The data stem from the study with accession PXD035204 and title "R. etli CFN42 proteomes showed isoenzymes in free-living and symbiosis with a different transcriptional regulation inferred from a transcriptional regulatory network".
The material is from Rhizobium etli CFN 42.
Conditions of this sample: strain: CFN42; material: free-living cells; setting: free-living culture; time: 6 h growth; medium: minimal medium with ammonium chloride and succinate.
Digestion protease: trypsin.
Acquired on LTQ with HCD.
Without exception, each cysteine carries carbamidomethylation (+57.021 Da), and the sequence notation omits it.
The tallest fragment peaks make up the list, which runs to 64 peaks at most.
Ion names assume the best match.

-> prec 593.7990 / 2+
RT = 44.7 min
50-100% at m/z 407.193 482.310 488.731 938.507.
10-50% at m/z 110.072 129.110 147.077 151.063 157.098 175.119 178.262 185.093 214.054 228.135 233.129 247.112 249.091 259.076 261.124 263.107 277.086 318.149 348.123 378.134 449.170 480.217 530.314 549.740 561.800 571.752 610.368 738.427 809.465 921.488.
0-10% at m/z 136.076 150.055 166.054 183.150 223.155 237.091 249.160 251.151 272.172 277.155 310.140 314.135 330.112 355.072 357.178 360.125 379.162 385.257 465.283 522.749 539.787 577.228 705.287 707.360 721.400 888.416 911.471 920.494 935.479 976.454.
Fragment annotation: y1 +R 175.12; y3 +PI 385.26; y4 +P 482.31; y5 +Q 610.37; y6 +Q 738.43; y7 +A 809.47; y8 +E 938.51; b2 +TM[Oxidation] 249.09; b3 +E 378.13; b4 +A 449.17; b5 +Q 577.23; b6 +Q 705.29; y4-NH3 465.28; y6-NH3 721.40; y8-H2O 920.49; y8-NH3 921.49; b2-CH4SO 185.09; b3-CH4SO 314.14; b3-H2O 360.13; prec-CH4SO++ 561.80; internal M[Oxidation]E-H2O 259.08; internal M[Oxidation]E 277.09; internal M[Oxidation]EA-H2O 330.11; internal M[Oxidation]EA 348.12
Candidates, best first:
1. TM[Oxidation]EAQQPPIR (99%)
PTMs: oxidation on M2
Calculated monoisotopic mass: 1185.5812 Da
Error: +1.9 ppm
Protein match: Phenylalanine--tRNA ligase alpha subunit (pheS, Q2KDK0)
Location: 184-193